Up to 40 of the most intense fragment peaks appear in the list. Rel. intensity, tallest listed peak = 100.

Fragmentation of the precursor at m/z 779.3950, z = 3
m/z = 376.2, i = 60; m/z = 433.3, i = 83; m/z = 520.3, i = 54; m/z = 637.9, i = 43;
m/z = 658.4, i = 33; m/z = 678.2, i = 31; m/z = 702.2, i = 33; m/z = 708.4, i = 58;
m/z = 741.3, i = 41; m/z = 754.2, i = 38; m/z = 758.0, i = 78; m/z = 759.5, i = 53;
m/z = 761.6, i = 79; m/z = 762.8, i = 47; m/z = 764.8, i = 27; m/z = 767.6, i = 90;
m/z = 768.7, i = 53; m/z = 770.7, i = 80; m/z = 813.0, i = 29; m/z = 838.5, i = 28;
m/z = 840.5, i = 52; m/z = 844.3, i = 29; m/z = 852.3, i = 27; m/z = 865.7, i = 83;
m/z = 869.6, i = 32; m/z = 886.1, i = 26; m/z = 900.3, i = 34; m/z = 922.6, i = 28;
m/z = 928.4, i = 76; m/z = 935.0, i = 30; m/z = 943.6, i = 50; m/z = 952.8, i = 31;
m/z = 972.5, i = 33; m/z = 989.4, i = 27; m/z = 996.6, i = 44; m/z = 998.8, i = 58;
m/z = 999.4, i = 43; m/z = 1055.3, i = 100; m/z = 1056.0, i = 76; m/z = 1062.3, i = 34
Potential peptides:
  DVLEGYNGTIFAYGQTSSGK[TMT6plex] 75%
  none of these 25%
Observed mass: 2335.163 Da
Peak labels: 376.2 (y1) | 433.3 (y2) | 520.3 (y3) | 637.9 (y10^2+) | 708.4 (y5) | 764.8 (y13-17^2+ or y13-18^2+) | 865.7 (b16^2+) | 952.8 (b18^2+)

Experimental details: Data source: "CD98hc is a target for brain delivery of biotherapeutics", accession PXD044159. Species of origin: Homo sapiens. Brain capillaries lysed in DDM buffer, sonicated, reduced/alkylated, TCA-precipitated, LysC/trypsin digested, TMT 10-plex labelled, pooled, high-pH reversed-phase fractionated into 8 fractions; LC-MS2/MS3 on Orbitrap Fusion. Peptides were produced with trypsin as the protease. Instrument: Orbitrap Fusion (fragmentation by CID). Fragments were measured at unit resolution, so match them within 0.5 m/z.